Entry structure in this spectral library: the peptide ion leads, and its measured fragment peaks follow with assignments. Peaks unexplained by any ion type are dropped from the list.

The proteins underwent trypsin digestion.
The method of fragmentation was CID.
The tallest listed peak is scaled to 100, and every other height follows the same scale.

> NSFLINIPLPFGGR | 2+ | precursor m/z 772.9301
743.417  100 y7 | 349.148  74 b3 | 689.358  35 b6 | 462.233  34 b4 | 533.285  33 y5
802.441  31 b7 | 970.539  29 y9 | 120.079  27 imm F | 202.082  22 b2 | 1196.726  15 y11
575.312  14 b5 | 321.156  13 a3 | 289.156  13 y3 | 1083.629  12 y10 | 672.344  11 b6-17
856.503  11 y8 | 331.141  9 b3-18 | 646.357  7 y6
Confidence: 0.99